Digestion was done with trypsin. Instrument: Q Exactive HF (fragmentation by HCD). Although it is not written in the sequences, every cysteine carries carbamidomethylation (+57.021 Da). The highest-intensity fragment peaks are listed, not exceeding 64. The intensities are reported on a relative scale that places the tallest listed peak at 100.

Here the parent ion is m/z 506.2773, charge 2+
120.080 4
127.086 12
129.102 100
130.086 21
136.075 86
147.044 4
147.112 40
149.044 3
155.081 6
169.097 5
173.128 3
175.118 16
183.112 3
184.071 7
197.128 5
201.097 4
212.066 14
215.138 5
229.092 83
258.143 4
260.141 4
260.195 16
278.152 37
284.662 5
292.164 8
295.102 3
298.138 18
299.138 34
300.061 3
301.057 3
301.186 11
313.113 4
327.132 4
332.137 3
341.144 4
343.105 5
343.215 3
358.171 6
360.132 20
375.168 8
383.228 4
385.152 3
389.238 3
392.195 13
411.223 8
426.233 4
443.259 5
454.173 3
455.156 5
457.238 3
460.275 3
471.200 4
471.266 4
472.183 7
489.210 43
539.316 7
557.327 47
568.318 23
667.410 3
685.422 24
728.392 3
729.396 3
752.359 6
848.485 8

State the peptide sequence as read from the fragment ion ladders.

The precursor sits at m/z 506.2773 with charge 2+, so the neutral mass is 1010.540 Da.

Series: y; read from: C-terminus; start: water plus a proton (19.018):
y1 147.112: +128.094 = K
y2 260.195: +113.083 = L/I
y3 389.238: +129.043 = E
y4 460.275: +71.037 = A
y5 557.327: +97.052 = P
y6 685.422: +128.095 = K
y7 848.485: +163.063 = Y
Whole peptide (MH+) minus the last y ion: 163.06 = Y

Series: b; read from: N-terminus; start: a proton (1.007):
b2 327.132: +326.125 = perhaps Y + Y
b? 752.359: +425.227 = a gap that this step does not resolve
The whole peptide (MH+ - H2O) lies 241.18 above the last b ion, matching a gap that may be K + L/I (this step gives no order)

YYKPAEIK is the matched peptide, and its calculated mass is 1010.544 Da. Note that the steps do not separate L from I.

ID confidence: 0.99
Identified fragments: y1-H2O = 129.102, y1-NH3 = 130.086, Y immonium = 136.075, y1 = 147.112, y2 = 260.195, int. PAE = 298.138, a2 = 299.138, b2 = 327.132, y6 2+ = 343.215, y3 = 389.238, int. PAEI = 411.223, int. KPAE = 426.233, y4 = 460.275, y5-H2O = 539.316, y5 = 557.327, y6-H2O = 667.410, y6 = 685.422, b6 = 752.359, y7 = 848.485